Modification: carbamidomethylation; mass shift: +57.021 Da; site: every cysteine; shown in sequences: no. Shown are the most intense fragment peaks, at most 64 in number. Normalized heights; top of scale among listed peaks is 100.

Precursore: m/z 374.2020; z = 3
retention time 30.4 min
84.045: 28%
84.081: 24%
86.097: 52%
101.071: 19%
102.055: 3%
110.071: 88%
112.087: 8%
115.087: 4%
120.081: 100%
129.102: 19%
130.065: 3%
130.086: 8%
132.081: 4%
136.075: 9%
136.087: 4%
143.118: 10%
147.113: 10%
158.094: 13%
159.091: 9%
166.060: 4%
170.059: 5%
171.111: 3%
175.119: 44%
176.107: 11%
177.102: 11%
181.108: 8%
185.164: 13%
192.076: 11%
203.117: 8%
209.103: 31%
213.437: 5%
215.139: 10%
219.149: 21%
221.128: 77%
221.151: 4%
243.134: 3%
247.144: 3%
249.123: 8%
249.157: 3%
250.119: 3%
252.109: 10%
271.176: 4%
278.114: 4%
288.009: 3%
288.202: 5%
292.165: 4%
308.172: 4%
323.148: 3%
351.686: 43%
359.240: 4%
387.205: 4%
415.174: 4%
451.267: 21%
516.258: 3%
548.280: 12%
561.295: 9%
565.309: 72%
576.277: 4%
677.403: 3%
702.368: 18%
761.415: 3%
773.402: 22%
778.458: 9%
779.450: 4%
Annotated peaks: 175.119 is y1 | 288.202 is y2 | 451.267 is y3 | 565.309 is y4 | 702.368 is y5 | 351.686 is y5 2+ | 773.402 is y6 | 387.205 is y6 2+ | 249.123 is b2 | 158.094 is y1-NH3 | 271.176 is y2-NH3 | 548.280 is y4-NH3 | 221.128 is a2 | 143.118 is internal VA-CO | 171.111 is internal VA | 181.108 is internal AH-CO | 209.103 is internal AH | 219.149 is internal FV-CO | 247.144 is internal FV | 250.119 is internal NY-CO | 252.109 is internal HN | 278.114 is internal NY | 308.172 is internal VAH | 323.148 is internal AHN | 415.174 is internal HNY | 86.097 is Imm-L/I | 110.071 is Imm-H | 112.087 is Imm-R-NH3 | 120.081 is Imm-F | 136.075 is Imm-Y
Sequence: TFVAHNYLR (99%)
Mods: none | Chemical formula: C52H77N15O13 | Precursor mass error: +1.5 ppm | Matched intensity: 73% | Bonds covered: 7 of 8 | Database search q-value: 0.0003 | Protein: GYF domain-containing protein (SAMN04488557_2835, A0A1I7NQI9) | Measured neutral mass: 1119.584 Da | Order taken from the database: T1-F2

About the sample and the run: Source species: Hyphomicrobium sp. MC8b. For digestion, trypsin was used. Analysis was carried out on Q Exactive HF.